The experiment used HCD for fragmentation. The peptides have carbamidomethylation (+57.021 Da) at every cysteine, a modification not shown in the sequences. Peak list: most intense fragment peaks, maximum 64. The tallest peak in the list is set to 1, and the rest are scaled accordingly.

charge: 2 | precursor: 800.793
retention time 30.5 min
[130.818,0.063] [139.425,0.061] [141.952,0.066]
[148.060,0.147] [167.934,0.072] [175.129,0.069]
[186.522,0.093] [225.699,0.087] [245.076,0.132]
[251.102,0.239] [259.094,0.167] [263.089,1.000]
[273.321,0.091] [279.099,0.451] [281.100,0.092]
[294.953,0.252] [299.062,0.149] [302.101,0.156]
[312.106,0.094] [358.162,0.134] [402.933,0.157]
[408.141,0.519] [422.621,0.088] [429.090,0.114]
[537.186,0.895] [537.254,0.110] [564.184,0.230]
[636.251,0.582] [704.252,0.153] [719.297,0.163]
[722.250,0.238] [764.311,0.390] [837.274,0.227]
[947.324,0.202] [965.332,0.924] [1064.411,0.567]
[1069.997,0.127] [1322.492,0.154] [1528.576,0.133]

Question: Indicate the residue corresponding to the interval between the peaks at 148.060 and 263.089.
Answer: Observed difference: 115.029. Matching residue: aspartate (D). Residue mass: 115.027.

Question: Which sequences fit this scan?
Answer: DYEEVGADSADGEDE, very high

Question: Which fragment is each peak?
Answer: 148.060 y1, 245.076 y2-H2O, 251.102 a2, 259.094 internal-EE, 263.089 y2, 279.099 b2, 302.101 internal-DGE, 358.162 internal-EEV, 408.141 b3, 537.186 b4, 564.184 y5, 636.251 b5, 722.250 y7, 764.311 b7, 837.274 y8, 947.324 y10-H2O, 965.332 y10, 1064.411 y11, 1322.492 y13